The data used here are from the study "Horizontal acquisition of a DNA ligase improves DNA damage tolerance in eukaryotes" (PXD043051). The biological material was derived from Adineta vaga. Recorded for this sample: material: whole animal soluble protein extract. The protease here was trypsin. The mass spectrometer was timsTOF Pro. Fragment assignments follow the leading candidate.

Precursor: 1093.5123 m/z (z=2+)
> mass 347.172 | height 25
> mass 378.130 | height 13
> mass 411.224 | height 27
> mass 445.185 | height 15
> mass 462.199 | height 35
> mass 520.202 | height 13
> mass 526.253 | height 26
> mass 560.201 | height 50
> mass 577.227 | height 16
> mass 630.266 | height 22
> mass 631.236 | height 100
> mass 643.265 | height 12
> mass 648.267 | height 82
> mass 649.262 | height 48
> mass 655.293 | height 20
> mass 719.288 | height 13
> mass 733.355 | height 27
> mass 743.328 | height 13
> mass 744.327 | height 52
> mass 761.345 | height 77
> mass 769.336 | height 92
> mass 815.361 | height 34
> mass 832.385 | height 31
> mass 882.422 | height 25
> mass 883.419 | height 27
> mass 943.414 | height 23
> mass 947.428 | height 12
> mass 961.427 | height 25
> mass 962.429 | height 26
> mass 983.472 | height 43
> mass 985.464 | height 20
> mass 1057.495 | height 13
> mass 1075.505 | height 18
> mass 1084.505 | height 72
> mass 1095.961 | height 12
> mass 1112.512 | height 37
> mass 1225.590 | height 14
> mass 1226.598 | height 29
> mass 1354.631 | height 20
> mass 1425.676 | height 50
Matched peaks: 411.224 is y3 +TYK, 526.253 is y4 +D, 655.293 is y5 +E, 769.336 is y6 +N, 882.422 is y7 +L, 983.472 is y8 +T, 1112.512 is y9 +E, 1225.590 is y10 +L, 1354.631 is y11 +E, 1425.676 is y12 +A, 347.172 is b3 +QAF, 462.199 is b4 +D, 577.227 is b5 +D, 648.267 is b6 +A, 761.345 is b7 +I, 832.385 is b8 +A, 961.427 is b9 +E, 560.201 is b5-NH3, 631.236 is b6-NH3, 744.327 is b7-NH3, 815.361 is b8-NH3, 943.414 is b9-H2O, 1057.495 is b10-NH3, 733.355 is a7, 1084.505 is precursor-H2O 2+, 378.130 is internal-FDD, 883.419 is y7 13C, 962.429 is b9 13C
Candidate sequences:
- QAFDDAIAELETLNEDTYK: high
Modifications: none | Monoisotopic mass: 2185.0063 Da | Explained intensity: 83% | Bond coverage: 14 of 18 | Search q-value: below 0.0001 | Precursor neutral mass: 2185.010 Da